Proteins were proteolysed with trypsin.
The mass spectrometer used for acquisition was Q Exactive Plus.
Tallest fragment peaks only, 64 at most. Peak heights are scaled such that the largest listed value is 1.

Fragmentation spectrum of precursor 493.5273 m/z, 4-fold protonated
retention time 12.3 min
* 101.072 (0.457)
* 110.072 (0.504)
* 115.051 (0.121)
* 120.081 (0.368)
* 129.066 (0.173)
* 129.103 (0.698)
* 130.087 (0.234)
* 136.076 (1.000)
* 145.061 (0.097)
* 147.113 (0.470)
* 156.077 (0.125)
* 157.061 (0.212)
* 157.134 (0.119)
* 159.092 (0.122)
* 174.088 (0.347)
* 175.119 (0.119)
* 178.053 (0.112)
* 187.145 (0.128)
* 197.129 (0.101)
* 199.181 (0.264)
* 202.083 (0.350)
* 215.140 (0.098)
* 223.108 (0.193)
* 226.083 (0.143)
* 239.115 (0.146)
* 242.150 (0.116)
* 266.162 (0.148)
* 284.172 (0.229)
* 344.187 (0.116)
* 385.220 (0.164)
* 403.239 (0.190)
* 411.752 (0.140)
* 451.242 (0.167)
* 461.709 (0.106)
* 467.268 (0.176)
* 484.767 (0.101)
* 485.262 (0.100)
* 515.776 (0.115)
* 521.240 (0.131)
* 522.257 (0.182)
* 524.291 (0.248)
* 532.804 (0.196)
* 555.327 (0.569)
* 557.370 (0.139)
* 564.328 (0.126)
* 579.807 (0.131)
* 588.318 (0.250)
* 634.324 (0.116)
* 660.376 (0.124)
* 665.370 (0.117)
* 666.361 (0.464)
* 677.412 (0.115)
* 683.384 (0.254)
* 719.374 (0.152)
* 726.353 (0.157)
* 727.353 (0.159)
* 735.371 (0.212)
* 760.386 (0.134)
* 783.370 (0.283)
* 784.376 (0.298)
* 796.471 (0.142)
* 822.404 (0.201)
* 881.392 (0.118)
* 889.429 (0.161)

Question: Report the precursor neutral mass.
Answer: 1970.080 Da, which is the difference m/z − 1.00728 multiplied by 4.

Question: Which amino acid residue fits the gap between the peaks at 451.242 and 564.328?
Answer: The two peaks differ by 113.086; this matches leucine or isoleucine (L/I), residue mass 113.084.

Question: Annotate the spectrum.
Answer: 147.11 y1 +K, 284.17 y2 +H, 385.22 y3 +T, 555.33 y5 +GL, 683.38 y6 +Q, 796.47 y7 +L, 266.16 y7^3, 451.24 b4, 564.33 b5 +L, 677.41 b6 +L, 403.24 b7^2 +Q, 467.27 b8^2 +Q, 524.29 b9^2 +N, 588.32 b10^2 +Q, 129.10 y1-18, 130.09 y1-17, 665.37 y6-18, 666.36 y6-17, 515.78 b9-17^2, 579.81 b10-17^2, 101.07 imm(Q), 110.07 imm(H)

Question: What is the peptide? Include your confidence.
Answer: NKAHLLQQNQLQGLTHK [very high]